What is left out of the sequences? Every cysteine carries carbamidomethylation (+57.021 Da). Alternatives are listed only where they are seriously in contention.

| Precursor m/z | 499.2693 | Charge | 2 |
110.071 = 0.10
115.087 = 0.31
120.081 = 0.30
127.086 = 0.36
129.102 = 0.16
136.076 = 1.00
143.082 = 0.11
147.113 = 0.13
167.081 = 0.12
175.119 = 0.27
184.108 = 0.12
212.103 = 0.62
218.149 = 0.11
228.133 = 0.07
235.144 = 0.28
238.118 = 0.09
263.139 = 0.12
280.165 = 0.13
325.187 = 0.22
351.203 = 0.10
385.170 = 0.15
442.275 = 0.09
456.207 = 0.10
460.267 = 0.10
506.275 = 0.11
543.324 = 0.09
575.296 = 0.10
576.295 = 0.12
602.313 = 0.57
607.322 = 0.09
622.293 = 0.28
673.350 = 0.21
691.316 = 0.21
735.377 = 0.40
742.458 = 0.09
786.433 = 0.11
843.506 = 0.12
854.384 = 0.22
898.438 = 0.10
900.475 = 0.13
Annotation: [(147.113, "y1"), (218.149, "y2"), (602.313, "y6"), (673.350, "y7"), (786.433, "y8"), (900.475, "y9"), (212.103, "b2"), (325.187, "b3"), (129.102, "y1-H2O"), (184.108, "a2"), (385.170, "internal PSAE"), (456.207, "internal PSAEA")]
Suggested sequence: PNLAPSAEAK, 99%
Mods: none
Elemental formula: C43H72N12O15
Theoretical neutral mass: 996.5240 Da
Error: +0.0 ppm
Bond coverage: 6 of 9
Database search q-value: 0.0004
Protein's organism: Cupriavidus metallidurans
Neutral mass: 996.524 Da
Cleavage: one end was not made by the enzyme

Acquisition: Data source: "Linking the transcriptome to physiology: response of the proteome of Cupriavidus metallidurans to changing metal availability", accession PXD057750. Organism(s): Cupriavidus metallidurans CH34. The protease here was trypsin. Instrument: Orbitrap Exploris 480, HCD.